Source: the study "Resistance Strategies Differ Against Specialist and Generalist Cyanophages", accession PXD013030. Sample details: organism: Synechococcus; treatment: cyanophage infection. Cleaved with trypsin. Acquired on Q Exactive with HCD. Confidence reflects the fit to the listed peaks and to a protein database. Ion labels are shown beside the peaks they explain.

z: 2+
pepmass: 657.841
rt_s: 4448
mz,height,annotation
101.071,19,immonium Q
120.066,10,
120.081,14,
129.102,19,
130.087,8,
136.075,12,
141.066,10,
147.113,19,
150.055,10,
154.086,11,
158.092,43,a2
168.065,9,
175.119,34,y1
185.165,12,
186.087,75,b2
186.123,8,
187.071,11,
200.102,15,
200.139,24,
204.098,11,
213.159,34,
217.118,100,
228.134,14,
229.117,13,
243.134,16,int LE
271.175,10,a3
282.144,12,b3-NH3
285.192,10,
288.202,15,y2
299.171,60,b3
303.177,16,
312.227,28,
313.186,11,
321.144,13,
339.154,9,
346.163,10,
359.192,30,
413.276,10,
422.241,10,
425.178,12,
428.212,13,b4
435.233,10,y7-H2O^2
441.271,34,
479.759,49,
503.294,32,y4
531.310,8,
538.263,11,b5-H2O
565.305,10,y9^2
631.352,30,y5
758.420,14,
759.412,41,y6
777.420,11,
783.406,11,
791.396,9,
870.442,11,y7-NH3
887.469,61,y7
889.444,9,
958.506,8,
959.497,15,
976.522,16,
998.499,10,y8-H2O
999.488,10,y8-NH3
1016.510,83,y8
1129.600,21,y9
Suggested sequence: NALEQQQSQLR 99%
PTMs: none
Elemental formula: C53H91N19O20
Calculated mass: 1313.6688 Da
Explained intensity: 47%
Bonds covered: 8 of 10
Precursor neutral mass: 1313.667 Da